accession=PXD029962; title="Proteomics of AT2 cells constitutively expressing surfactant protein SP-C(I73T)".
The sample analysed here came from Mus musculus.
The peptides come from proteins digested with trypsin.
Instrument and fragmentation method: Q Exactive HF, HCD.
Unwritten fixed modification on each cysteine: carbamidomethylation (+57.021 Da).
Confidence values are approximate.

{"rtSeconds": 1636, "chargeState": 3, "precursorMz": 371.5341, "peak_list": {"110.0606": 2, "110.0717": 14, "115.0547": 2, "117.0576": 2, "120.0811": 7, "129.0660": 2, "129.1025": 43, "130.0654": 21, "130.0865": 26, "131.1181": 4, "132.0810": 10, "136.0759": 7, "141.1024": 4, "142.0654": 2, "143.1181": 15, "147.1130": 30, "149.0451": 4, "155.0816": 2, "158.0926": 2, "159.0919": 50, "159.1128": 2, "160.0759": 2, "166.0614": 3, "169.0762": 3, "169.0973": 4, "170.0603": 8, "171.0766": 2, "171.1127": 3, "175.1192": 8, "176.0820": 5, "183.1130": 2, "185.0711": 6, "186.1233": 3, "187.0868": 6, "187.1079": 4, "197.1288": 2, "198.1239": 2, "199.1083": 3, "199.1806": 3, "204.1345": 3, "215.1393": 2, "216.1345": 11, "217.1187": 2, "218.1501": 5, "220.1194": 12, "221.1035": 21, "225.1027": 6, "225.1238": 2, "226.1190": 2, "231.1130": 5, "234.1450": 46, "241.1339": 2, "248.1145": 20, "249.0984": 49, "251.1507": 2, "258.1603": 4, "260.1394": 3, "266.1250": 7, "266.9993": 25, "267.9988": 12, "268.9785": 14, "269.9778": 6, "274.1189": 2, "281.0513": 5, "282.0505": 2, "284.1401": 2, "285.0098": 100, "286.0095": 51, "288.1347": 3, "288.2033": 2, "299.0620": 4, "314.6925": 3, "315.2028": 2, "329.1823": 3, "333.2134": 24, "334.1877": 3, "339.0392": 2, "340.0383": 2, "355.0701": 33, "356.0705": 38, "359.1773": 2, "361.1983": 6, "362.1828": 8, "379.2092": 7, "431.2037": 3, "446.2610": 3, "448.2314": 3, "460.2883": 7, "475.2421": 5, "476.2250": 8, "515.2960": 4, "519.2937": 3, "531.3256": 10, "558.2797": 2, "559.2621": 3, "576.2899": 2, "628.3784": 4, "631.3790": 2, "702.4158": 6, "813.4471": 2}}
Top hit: QHINTWVSK
Certainty: 0.99
Calculated mass: 1111.5774 Da | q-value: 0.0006 | Protein's organism: Mus musculus | Precursor neutral mass: 1111.580 Da
What each peak is: 110.07 -> imm(H) | 129.10 -> y1-H2O | 130.09 -> y1-NH3 | 147.11 -> y1 | 159.09 -> imm(W) | 216.13 -> y2-H2O | 217.12 -> y2-NH3 | 234.15 -> y2 | 248.11 -> b2-H2O | 249.10 -> b2-NH3 | 266.13 -> b2 | 315.20 -> y3-H2O | 329.18 -> internal INT | 333.21 -> y3 | 361.20 -> b3-H2O | 362.18 -> b3-NH3 | 379.21 -> b3 | 475.24 -> b4-H2O | 476.23 -> b4-NH3 | 519.29 -> y4 | 576.29 -> b5-H2O